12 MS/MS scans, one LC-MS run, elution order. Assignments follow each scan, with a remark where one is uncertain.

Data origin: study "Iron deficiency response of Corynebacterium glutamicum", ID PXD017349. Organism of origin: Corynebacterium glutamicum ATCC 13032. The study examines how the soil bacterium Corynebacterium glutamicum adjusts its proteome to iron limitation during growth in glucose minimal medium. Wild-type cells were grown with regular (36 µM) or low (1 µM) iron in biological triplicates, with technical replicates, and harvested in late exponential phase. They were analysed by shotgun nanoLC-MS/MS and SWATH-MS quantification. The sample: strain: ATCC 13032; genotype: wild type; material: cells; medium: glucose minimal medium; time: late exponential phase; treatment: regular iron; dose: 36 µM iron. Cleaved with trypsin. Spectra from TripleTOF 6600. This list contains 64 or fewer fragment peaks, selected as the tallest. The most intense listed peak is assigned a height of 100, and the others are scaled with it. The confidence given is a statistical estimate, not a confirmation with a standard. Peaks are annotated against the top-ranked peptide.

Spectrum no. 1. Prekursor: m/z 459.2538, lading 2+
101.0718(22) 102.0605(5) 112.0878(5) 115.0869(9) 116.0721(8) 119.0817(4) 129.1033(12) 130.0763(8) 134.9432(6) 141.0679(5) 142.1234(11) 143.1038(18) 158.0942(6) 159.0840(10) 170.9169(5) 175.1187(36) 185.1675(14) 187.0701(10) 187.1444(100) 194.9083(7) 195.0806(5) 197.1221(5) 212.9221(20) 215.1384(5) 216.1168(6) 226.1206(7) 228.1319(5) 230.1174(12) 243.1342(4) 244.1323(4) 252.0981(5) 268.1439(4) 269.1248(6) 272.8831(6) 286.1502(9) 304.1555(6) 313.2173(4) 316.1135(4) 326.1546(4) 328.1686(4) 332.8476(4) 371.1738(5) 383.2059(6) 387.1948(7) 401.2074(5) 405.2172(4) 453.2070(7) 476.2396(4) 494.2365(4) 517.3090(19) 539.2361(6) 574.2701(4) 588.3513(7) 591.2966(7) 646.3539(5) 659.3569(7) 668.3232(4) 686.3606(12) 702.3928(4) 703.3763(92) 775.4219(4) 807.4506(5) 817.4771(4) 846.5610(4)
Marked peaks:
| m/z | ion |
|---|---|
| 101.0718 | imm. Q |
| 112.0878 | imm. R-NH3 |
| 158.0942 | y1-NH3 |
| 175.1187 | y1 |
| 187.0701 | int GE |
| 187.1444 | a2 |
| 215.1384 | b2 |
| 243.1342 | int EL |
| 286.1502 | y2-NH3 |
| 387.1948 | y3-NH3 |
| 401.2074 | b4 |
| 517.3090 | y4 |
| 646.3539 | y5 |
| 703.3763 | y6 |
ID: TIGELTQR - highly likely, 95%

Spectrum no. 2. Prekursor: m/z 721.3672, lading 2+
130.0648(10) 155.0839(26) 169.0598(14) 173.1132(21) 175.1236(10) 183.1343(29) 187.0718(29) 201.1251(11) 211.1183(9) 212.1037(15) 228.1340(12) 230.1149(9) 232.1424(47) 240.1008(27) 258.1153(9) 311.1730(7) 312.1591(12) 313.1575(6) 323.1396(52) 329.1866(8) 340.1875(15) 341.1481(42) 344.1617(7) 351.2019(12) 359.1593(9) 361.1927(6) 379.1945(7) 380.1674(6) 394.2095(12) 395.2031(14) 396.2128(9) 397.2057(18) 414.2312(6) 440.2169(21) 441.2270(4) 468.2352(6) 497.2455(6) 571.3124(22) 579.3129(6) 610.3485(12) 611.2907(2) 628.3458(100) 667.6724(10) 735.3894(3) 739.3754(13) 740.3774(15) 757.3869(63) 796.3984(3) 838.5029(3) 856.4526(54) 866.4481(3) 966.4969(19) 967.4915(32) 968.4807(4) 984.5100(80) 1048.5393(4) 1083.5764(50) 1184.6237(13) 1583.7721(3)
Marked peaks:
| m/z | ion |
|---|---|
| 169.0598 | b2-H2O |
| 187.0718 | b2 |
| 201.1251 | int TV |
| 228.1340 | int VQ |
| 230.1149 | a3 |
| 232.1424 | y2 |
| 240.1008 | b3-H2O |
| 340.1875 | int PIE |
| 341.1481 | b4-H2O |
| 344.1617 | y3-NH3 |
| 359.1593 | b4 |
| 379.1945 | y7²⁺ |
| 397.2057 | int EGPI |
| 440.2169 | b5-H2O |
| 571.3124 | y5 |
| 628.3458 | y6 |
| 739.3754 | y7-H2O |
| 757.3869 | y7 |
| 796.3984 | b8-H2O |
| 856.4526 | y8 |
| 966.4969 | y9-H2O |
| 967.4915 | y9-NH3 |
| 968.4807 | b10 |
| 984.5100 | y9 |
| 1083.5764 | y10 |
| 1184.6237 | y11 |
ID: EGATVQVEGPIEGR - almost certain, 99%

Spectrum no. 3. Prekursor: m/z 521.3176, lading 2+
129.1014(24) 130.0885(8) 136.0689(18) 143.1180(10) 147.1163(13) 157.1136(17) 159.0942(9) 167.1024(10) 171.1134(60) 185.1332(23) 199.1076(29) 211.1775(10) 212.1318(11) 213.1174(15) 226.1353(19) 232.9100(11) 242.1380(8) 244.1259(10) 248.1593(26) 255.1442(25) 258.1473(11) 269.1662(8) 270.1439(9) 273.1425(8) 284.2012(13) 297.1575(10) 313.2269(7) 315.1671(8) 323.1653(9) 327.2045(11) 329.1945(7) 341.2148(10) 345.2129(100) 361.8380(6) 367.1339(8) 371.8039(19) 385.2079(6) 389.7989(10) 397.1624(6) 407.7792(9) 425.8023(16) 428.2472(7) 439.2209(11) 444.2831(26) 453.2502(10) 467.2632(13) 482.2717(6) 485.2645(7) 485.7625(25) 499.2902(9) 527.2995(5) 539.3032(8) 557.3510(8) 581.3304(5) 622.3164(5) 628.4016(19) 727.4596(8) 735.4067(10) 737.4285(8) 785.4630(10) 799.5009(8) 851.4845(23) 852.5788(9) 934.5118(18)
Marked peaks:
| m/z | ion |
|---|---|
| 129.1014 | y1-H2O |
| 130.0885 | y1-NH3 |
| 143.1180 | a2 |
| 171.1134 | b2 |
| 248.1593 | y2 |
| 258.1473 | b3 |
| 297.1575 | b4-H2O |
| 315.1671 | b4 |
| 327.2045 | y3-H2O |
| 345.2129 | y3 |
| 444.2831 | y4 |
| 467.2632 | b6-H2O |
| 485.2645 | b6 |
| 628.4016 | y6 |
| 727.4596 | y7 |
ID: LGSGVAIVPTK - almost certain, 99%

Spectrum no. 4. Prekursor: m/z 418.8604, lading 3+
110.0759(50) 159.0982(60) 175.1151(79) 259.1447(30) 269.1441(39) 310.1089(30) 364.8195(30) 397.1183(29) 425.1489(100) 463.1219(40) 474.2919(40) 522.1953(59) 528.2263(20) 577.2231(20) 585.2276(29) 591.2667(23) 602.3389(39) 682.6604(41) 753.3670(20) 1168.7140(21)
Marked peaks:
| m/z | ion |
|---|---|
| 310.1089 | b3 |
| 425.1489 | b4 |
| 522.1953 | b5 |
| 602.3389 | y4 |
ID: HGDDPMQWLR - highly likely, 90%

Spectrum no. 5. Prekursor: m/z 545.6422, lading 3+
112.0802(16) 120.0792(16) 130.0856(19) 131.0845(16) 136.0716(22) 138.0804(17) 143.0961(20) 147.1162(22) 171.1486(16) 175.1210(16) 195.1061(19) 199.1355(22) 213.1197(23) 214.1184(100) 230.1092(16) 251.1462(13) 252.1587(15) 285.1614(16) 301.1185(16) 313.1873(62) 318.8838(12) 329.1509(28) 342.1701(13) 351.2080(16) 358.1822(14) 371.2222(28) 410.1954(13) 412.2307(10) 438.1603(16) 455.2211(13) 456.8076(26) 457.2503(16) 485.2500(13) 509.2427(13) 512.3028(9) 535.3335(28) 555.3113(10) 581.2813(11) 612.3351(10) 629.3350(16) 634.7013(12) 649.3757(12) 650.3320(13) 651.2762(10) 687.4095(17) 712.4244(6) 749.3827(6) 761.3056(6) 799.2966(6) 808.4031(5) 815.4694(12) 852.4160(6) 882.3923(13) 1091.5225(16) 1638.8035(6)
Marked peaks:
| m/z | ion |
|---|---|
| 130.0856 | y1-NH3 |
| 214.1184 | b2 |
| 313.1873 | b3 |
| 612.3351 | y12²⁺ |
| 687.4095 | y6 |
| 815.4694 | y8 |
ID: VNVVVPDPGANDVIVK - highly likely, 90%

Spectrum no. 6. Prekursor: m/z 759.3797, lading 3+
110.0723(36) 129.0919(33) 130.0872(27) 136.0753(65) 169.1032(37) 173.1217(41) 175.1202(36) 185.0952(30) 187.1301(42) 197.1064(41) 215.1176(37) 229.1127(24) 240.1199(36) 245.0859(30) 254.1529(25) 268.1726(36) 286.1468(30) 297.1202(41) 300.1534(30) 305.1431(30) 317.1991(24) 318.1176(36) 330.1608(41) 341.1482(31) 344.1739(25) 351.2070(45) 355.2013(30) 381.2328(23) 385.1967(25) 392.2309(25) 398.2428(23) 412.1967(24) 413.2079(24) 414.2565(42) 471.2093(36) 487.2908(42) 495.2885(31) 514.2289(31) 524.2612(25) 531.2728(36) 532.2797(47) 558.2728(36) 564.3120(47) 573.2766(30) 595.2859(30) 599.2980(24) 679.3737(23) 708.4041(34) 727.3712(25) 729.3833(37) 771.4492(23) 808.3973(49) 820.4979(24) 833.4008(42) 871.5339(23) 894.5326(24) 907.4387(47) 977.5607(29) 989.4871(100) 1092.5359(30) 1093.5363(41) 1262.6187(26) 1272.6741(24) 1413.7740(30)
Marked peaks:
| m/z | ion |
|---|---|
| 175.1202 | y1 |
| 215.1176 | y2-NH3 |
| 286.1468 | y3-NH3 |
| 531.2728 | y5 |
| 558.2728 | b5 |
| 833.4008 | y8 |
| 989.4871 | y10 |
ID: ITVDEPALSM[+15.9949]TIGVNTSPMAGR - about even, 60%; or anything else - about even, 40%

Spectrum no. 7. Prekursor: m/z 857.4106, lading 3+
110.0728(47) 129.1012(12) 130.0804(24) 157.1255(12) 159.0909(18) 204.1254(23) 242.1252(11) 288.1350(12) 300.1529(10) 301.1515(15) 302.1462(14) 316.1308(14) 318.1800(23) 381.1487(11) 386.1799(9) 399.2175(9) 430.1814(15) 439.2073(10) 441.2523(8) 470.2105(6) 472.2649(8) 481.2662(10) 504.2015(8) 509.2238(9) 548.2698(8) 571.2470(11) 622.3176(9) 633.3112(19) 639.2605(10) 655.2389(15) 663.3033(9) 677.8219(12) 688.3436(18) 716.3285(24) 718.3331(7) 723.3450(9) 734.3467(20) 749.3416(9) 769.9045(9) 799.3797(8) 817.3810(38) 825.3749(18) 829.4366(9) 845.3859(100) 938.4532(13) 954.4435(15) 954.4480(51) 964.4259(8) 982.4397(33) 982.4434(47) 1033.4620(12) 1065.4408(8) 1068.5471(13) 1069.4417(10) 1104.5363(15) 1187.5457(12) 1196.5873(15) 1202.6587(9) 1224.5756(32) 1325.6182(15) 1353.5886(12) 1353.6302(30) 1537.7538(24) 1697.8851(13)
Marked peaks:
| m/z | ion |
|---|---|
| 110.0728 | imm. H |
| 129.1012 | y1-H2O |
| 159.0909 | imm. W |
| 300.1529 | b3 |
| 301.1515 | y3-NH3 |
| 318.1800 | y3 |
| 548.2698 | b9²⁺ |
| 633.3112 | y5 |
| 688.3436 | a6 |
| 716.3285 | b6 |
| 734.3467 | y6 |
| 845.3859 | b7 |
| 954.4480 | a8 |
| 964.4259 | b8-H2O |
| 982.4397 | b8 |
| 1104.5363 | y10 |
| 1196.5873 | a10 |
| 1224.5756 | b10 |
| 1325.6182 | a11 |
| 1353.6302 | b11 |
| 1537.7538 | b13 |
ID: IADRMEEHLEEIAVAETWENGK - almost certain, 99%

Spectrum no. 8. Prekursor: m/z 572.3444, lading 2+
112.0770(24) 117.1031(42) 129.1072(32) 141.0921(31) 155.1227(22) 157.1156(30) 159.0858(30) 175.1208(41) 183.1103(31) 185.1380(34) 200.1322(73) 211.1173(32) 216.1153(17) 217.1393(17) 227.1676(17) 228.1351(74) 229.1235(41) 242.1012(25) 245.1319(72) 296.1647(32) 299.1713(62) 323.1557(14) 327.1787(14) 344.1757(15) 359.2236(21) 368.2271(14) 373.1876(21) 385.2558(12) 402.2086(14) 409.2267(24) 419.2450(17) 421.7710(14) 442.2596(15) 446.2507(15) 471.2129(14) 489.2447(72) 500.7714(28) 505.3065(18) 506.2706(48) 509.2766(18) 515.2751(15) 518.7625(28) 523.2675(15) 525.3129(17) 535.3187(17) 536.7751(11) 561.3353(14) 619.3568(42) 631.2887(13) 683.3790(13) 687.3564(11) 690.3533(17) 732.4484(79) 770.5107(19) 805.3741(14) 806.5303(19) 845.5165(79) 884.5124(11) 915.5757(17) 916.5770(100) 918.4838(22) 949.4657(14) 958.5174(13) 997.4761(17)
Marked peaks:
| m/z | ion |
|---|---|
| 175.1208 | y1 |
| 228.1351 | b2 |
| 299.1713 | b3 |
| 409.2267 | y3 |
| 489.2447 | y4-NH3 |
| 506.2706 | y4 |
| 619.3568 | y5 |
| 732.4484 | y6 |
| 845.5165 | y7 |
| 916.5770 | y8 |
ID: VQAIILPFSR - almost certain, 99%

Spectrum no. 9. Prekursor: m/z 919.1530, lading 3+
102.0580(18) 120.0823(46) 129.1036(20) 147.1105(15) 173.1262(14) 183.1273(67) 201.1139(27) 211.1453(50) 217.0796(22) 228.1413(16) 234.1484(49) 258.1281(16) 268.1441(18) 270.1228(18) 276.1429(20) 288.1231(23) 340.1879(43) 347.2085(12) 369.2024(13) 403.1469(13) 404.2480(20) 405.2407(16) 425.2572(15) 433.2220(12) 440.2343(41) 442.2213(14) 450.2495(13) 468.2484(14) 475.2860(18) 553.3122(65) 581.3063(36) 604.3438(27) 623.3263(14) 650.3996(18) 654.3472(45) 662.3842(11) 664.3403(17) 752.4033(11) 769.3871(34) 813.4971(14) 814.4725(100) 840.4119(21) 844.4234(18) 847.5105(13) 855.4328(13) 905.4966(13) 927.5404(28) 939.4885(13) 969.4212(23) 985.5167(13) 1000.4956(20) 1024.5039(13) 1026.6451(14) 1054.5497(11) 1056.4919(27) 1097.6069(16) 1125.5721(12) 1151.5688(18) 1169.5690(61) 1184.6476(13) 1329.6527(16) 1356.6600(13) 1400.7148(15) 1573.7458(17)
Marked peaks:
| m/z | ion |
|---|---|
| 120.0823 | imm. F |
| 147.1105 | y1 |
| 173.1262 | a2 |
| 234.1484 | y2 |
| 340.1879 | int PLE |
| 403.1469 | int SEAD |
| 404.2480 | y4 |
| 475.2860 | y5 |
| 814.4725 | y8 |
| 927.5404 | y9 |
| 939.4885 | b9-H2O |
| 1054.5497 | b10 |
| 1151.5688 | b11-H2O |
| 1169.5690 | b11 |
ID: ISEADTIARPDPSTFQVLPLEAGISK - highly likely, 90%

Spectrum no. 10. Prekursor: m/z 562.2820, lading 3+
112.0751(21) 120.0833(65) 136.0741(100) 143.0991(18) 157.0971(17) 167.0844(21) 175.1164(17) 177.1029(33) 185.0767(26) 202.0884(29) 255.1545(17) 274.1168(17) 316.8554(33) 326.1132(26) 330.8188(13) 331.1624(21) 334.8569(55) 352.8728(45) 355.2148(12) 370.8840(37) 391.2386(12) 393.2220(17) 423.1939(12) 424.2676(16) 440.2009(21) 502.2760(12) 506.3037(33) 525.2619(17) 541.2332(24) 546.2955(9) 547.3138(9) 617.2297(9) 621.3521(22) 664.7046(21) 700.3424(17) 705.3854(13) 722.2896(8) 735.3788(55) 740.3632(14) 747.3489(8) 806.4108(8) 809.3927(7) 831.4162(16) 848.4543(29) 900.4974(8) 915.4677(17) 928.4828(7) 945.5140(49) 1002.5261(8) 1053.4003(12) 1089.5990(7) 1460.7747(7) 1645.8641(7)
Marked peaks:
| m/z | ion |
|---|---|
| 120.0833 | imm. F |
| 136.0741 | imm. Y |
| 175.1164 | y1 |
| 177.1029 | a2 |
| 274.1168 | b3-H2O |
| 393.2220 | y3 |
| 506.3037 | y4 |
| 735.3788 | y6 |
| 831.4162 | y7-NH3 |
| 848.4543 | y7 |
| 928.4828 | y8-NH3 |
| 945.5140 | y8 |
ID: GFSTPSYPLNDLFAR - highly likely, 90%

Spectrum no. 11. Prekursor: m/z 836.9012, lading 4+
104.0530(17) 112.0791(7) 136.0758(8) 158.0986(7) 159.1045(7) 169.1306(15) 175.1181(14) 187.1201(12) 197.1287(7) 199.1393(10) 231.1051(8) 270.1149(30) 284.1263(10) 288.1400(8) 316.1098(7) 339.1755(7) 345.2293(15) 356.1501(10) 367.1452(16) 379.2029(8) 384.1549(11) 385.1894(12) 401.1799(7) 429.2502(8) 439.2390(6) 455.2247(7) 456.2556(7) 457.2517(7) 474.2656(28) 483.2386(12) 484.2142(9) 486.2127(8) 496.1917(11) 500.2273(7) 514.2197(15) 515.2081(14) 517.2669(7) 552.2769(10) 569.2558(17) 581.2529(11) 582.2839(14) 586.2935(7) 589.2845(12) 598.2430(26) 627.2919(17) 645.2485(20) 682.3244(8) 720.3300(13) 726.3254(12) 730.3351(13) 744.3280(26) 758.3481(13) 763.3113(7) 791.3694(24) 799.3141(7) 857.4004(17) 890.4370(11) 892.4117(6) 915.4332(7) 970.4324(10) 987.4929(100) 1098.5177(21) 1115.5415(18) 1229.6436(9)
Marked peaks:
| m/z | ion |
|---|---|
| 104.0530 | imm. M |
| 175.1181 | y1 |
| 197.1287 | int PV |
| 345.2293 | y3 |
| 379.2029 | b4-H2O |
| 385.1894 | int VMPG |
| 456.2556 | y4-H2O |
| 474.2656 | y4 |
| 589.2845 | y5 |
| 598.2430 | int PGDNVD |
| 627.2919 | b6 |
| 645.2485 | int PEGTEM |
| 720.3300 | y6 |
| 758.3481 | b7 |
| 791.3694 | y7 |
| 857.4004 | b8 |
| 890.4370 | y8 |
| 970.4324 | b9-H2O |
| 987.4929 | y9 |
| 1098.5177 | y10-NH3 |
| 1115.5415 | y10 |
ID: LPEGTEMVMPGDNVDMSVTLIQPVAMDEGLR - highly likely, 90%

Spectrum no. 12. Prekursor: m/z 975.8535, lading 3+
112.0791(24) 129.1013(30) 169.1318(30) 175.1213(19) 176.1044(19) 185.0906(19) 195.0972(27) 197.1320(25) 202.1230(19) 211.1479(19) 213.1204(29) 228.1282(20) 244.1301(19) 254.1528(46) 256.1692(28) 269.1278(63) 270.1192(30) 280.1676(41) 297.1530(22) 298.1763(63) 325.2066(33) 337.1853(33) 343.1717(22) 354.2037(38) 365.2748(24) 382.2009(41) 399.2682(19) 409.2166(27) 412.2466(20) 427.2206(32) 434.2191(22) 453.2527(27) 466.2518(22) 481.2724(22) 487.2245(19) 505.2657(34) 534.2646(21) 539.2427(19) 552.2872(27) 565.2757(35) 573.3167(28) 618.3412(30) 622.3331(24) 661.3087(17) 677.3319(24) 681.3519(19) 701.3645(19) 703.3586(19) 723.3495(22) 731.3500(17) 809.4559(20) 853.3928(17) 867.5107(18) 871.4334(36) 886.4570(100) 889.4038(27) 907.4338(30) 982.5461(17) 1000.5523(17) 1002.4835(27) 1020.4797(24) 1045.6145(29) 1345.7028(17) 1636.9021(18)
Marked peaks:
| m/z | ion |
|---|---|
| 129.1013 | y1-H2O |
| 244.1301 | y5-H2O²⁺ |
| 427.2206 | b4-NH3 |
| 434.2191 | y4 |
| 505.2657 | y5 |
| 618.3412 | y6 |
| 886.4570 | y9 |
| 889.4038 | b9-H2O |
| 1002.4835 | b10-H2O |
| 1020.4797 | b10 |
ID: QTLTGSDFGLPISPVGVSAVLPGNIAEASK - about even, 60%; or anything else - about even, 40%